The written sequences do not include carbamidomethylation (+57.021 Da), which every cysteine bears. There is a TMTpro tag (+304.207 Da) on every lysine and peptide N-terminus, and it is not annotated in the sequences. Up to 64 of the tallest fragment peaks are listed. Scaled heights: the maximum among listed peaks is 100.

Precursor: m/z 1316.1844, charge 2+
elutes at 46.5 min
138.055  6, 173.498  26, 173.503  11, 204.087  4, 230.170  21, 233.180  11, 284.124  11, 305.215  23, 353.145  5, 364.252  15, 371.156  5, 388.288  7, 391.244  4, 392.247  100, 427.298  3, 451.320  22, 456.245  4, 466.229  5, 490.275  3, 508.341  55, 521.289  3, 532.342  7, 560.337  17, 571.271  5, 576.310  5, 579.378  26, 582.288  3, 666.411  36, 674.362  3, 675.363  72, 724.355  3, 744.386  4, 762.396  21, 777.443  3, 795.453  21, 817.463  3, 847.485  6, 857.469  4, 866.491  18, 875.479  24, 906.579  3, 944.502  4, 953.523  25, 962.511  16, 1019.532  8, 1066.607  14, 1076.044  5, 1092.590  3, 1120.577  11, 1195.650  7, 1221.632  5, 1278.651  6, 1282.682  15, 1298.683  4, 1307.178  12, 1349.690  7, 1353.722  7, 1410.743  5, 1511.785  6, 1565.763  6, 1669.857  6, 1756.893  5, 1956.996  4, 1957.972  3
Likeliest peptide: SPADSLSGTTGASELSAESAGK - high, 99%
Mods: only the fixed ones | Precursor mass error: +0.4 ppm | Bonds covered: 20 of 21 | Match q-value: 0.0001 | Species: Rattus norvegicus | Neutral mass: 2630.354 Da | Order not shown by the fragments: P2-A3
Ions assigned:
m/z 284.124: int PAD
m/z 305.215: cleaved tag
m/z 364.252: a1
m/z 371.156: int PADS
m/z 392.247: b1
m/z 451.320: y1
m/z 508.341: y2
m/z 532.342: a3
m/z 560.337: b3
m/z 571.271: int PADSLS
m/z 579.378: y3
m/z 666.411: y4
m/z 675.363: b4
m/z 744.386: b5-H2O
m/z 762.396: b5
m/z 777.443: y5-H2O
m/z 795.453: y5
m/z 847.485: a6
m/z 857.469: b6-H2O
m/z 866.491: y6
m/z 875.479: b6
m/z 944.502: b7-H2O
m/z 953.523: y7
m/z 962.511: b7
m/z 1019.532: b8
m/z 1066.607: y8
m/z 1092.590: a9
m/z 1120.577: b9
m/z 1195.650: y9
m/z 1221.632: b10
m/z 1278.651: b11
m/z 1282.682: y10
m/z 1307.178: precursor-H2O 2+
m/z 1349.690: b12
m/z 1353.722: y11
m/z 1410.743: y12
m/z 1511.785: y13
m/z 1565.763: b14
m/z 1669.857: y15
m/z 1756.893: y16
m/z 1956.996: y18

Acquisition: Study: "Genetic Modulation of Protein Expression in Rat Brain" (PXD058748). Source species: Rattus norvegicus. The sample: material: whole brain. The protease here was trypsin. Precursors were fragmented using HCD; instrument: Orbitrap Fusion.